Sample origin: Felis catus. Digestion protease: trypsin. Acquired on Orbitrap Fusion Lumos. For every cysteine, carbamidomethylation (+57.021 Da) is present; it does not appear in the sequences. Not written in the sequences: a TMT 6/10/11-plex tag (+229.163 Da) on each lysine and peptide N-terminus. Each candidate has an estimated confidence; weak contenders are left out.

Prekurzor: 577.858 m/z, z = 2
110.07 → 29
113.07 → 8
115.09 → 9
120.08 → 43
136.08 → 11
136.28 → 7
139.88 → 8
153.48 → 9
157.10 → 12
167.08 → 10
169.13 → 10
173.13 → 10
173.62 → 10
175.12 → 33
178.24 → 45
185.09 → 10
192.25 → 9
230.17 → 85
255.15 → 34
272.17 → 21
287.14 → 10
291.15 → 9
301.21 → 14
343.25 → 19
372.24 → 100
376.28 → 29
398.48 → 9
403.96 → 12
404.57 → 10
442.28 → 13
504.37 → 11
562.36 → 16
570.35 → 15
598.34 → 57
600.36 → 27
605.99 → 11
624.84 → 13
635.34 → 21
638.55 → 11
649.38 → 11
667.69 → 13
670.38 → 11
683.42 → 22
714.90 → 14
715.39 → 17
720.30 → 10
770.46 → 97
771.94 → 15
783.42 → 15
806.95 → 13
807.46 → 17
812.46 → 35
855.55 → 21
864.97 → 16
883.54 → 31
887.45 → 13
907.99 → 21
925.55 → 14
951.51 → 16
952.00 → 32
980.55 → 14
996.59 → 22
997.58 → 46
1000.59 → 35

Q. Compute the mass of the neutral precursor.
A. Evaluating 2 × (m/z − 1.00728) gives 1153.701 Da.

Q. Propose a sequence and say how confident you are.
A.
1) LEQLGIPR | 99%

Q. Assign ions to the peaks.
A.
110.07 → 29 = n/a
113.07 → 8 = n/a
115.09 → 9 = n/a
120.08 → 43 = n/a
136.08 → 11 = n/a
136.28 → 7 = n/a
139.88 → 8 = n/a
153.48 → 9 = n/a
157.10 → 12 = n/a
167.08 → 10 = n/a
169.13 → 10 = n/a
173.13 → 10 = n/a
173.62 → 10 = n/a
175.12 → 33 = y1
178.24 → 45 = n/a
185.09 → 10 = n/a
192.25 → 9 = n/a
230.17 → 85 = intact tag
255.15 → 34 = y2-NH3
272.17 → 21 = y2
287.14 → 10 = n/a
291.15 → 9 = n/a
301.21 → 14 = n/a
343.25 → 19 = b1
372.24 → 100 = n/a
376.28 → 29 = n/a
398.48 → 9 = n/a
403.96 → 12 = n/a
404.57 → 10 = n/a
442.28 → 13 = y4
504.37 → 11 = n/a
562.36 → 16 = n/a
570.35 → 15 = n/a
598.34 → 57 = n/a
600.36 → 27 = b3
605.99 → 11 = n/a
624.84 → 13 = n/a
635.34 → 21 = n/a
638.55 → 11 = n/a
649.38 → 11 = n/a
667.69 → 13 = n/a
670.38 → 11 = n/a
683.42 → 22 = y6
714.90 → 14 = n/a
715.39 → 17 = n/a
720.30 → 10 = n/a
770.46 → 97 = b5
771.94 → 15 = n/a
783.42 → 15 = n/a
806.95 → 13 = n/a
807.46 → 17 = n/a
812.46 → 35 = y7
855.55 → 21 = a6
864.97 → 16 = n/a
883.54 → 31 = b6
887.45 → 13 = n/a
907.99 → 21 = n/a
925.55 → 14 = n/a
951.51 → 16 = n/a
952.00 → 32 = n/a
980.55 → 14 = n/a
996.59 → 22 = n/a
997.58 → 46 = n/a
1000.59 → 35 = n/a

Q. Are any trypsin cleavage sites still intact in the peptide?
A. Missed sites: 0.

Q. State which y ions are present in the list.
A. y1, y2, y4, y6 and y7.